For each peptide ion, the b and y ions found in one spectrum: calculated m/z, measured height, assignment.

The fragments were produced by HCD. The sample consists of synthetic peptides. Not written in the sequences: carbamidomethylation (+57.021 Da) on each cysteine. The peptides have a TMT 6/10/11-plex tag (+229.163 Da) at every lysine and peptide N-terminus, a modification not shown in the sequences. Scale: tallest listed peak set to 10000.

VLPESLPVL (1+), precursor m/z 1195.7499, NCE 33
231.170 / 100 y2; 328.223 / 1600 y3
329.239 / 5601 b1; 441.307 / 400 y4
442.323 / 10000 b2; 539.375 / 300 b3
668.418 / 2800 b4; 754.435 / 900 y7
755.450 / 7700 b5; 867.519 / 300 y8
868.534 / 6401 b6; 965.587 / 500 b7
1064.655 / 800 b8

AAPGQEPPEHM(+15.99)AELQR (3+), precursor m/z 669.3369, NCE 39
175.119 / 1700 y1; 301.207 / 2200 b1
303.178 / 400 y2; 372.244 / 10000 b2
416.262 / 1300 y3; 450.721 / 1100 y7²⁺
469.297 / 300 b3; 515.243 / 100 y8²⁺
526.319 / 3501 b4; 545.304 / 600 y4
563.769 / 1500 y9²⁺; 612.296 / 4199 y10²⁺
616.341 / 2700 y5; 622.317 / 700 b10²⁺
654.377 / 6001 b5; 695.835 / 200 b11²⁺
763.377 / 800 y6; 783.420 / 9199 b6
795.875 / 200 b13²⁺; 817.883 / 100 y14²⁺
880.473 / 200 b7; 900.436 / 500 y7
1029.478 / 300 y8; 1106.568 / 500 b9
1126.531 / 700 y9; 1223.584 / 400 y10

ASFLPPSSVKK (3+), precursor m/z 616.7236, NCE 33
301.207 / 1100 b1; 367.270 / 300 y2²⁺
376.276 / 800 y1; 388.239 / 800 b2
416.805 / 400 y3²⁺; 460.321 / 600 y4²⁺
535.308 / 2100 b3; 552.363 / 700 y6²⁺
600.889 / 10000 y7²⁺; 648.392 / 4299 b4
657.431 / 900 y8²⁺; 730.966 / 300 y9²⁺
733.534 / 300 y2; 736.948 / 400 b10²⁺
745.445 / 100 b5; 774.482 / 800 y10²⁺
1103.719 / 400 y6; 1200.772 / 700 y7

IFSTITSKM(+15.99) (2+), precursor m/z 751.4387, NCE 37
343.254 / 10000 b1; 490.323 / 5000 b2
577.355 / 3572 b3; 610.343 / 714 y3
668.916 / 4285 b8²⁺; 678.402 / 6431 b4
711.391 / 1428 y4; 791.486 / 4285 b5
892.534 / 2856 b6; 979.566 / 1428 b7
1012.555 / 714 y7; 1159.623 / 1428 y8

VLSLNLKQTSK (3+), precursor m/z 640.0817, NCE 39
329.239 / 10000 b1; 376.276 / 3101 y1
442.323 / 4399 b2; 463.308 / 2800 y2
525.340 / 1801 y5²⁺; 529.355 / 3201 b3
564.355 / 3799 y3; 581.882 / 1500 y6²⁺
613.915 / 3000 b7²⁺; 638.903 / 1600 y7²⁺
642.439 / 1600 b4; 677.945 / 1600 b8²⁺
692.414 / 3301 y4; 695.445 / 1100 y8²⁺
728.469 / 900 b9²⁺; 738.961 / 2600 y9²⁺
756.482 / 2100 b5; 771.985 / 500 b10²⁺
795.503 / 3799 y10²⁺; 869.566 / 1000 b6
1049.672 / 500 y5; 1162.756 / 200 y6
1276.799 / 300 y7

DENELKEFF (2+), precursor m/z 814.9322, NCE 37
166.086 / 200 y1; 313.155 / 200 y2
345.197 / 5000 b1; 474.240 / 3401 b2
588.283 / 3000 b3; 594.337 / 5698 b6²⁺
658.859 / 10000 b7²⁺; 717.325 / 9902 b4
732.393 / 3401 b8²⁺; 799.455 / 4399 y4
830.409 / 5698 b5; 912.539 / 3101 y5
1041.582 / 1000 y6; 1155.625 / 1700 y7
1187.667 / 200 b6; 1284.667 / 1600 y8

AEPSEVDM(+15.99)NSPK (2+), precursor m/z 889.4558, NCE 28
301.207 / 2100 b1; 376.276 / 600 y1
430.250 / 10000 b2; 473.328 / 6099 y2
527.303 / 200 b3; 560.361 / 1700 y3
614.335 / 500 b4; 674.403 / 800 y4
674.834 / 1100 y10²⁺; 739.356 / 300 y11²⁺
743.377 / 1600 b5; 821.439 / 3501 y5
842.446 / 1600 b6; 936.466 / 700 y6
957.473 / 3799 b7; 1035.534 / 500 y7
1104.508 / 100 b8; 1218.551 / 400 b9
1305.583 / 800 b10; 1348.662 / 1700 y10
1477.704 / 200 y11

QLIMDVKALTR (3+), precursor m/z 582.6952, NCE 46
175.119 / 6899 y1; 276.167 / 900 y2
358.229 / 10000 b1; 389.251 / 900 y3
409.276 / 200 y5²⁺; 458.811 / 4299 y6²⁺
460.288 / 1300 y4; 471.313 / 7300 b2
516.324 / 500 y7²⁺; 581.844 / 400 y8²⁺
584.397 / 4099 b3; 638.386 / 800 y9²⁺
643.899 / 2300 b7²⁺; 679.418 / 800 b8²⁺
694.928 / 700 y10²⁺; 715.437 / 1000 b4
786.483 / 400 b10²⁺; 830.464 / 5498 b5
916.614 / 1400 y6; 929.533 / 1400 b6
1031.641 / 600 y7; 1162.682 / 1400 y8
1275.766 / 800 y9; 1388.850 / 700 y10

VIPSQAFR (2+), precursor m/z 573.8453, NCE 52
175.119 / 5601 y1; 322.187 / 700 y2
329.239 / 10000 b1; 393.224 / 500 y3
442.323 / 6499 b2; 521.283 / 200 y4
539.375 / 200 b3; 608.315 / 100 y5
626.407 / 600 b4; 705.368 / 700 y6
754.466 / 200 b5; 818.452 / 200 y7

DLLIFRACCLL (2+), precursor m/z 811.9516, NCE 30
245.186 / 1000 y2; 345.197 / 10000 b1
405.217 / 800 y3; 458.281 / 3899 b2
494.313 / 2100 b6²⁺; 529.832 / 900 b7²⁺
571.365 / 4900 b3; 609.847 / 1400 b8²⁺
684.449 / 4900 b4; 689.862 / 5400 b9²⁺
746.404 / 6499 b10²⁺; 831.518 / 1700 b5
939.454 / 2600 y7; 1052.538 / 3101 y8
1165.622 / 3101 y9; 1278.706 / 4900 y10

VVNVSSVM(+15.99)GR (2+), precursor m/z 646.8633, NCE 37
175.119 / 4119 y1; 232.140 / 2354 y2
329.239 / 10000 b1; 428.307 / 4707 b2
542.350 / 6470 b3; 641.418 / 4119 b4
728.450 / 3530 b5; 815.482 / 4707 b6
865.420 / 588 y8; 914.551 / 2354 b7
964.488 / 1177 y9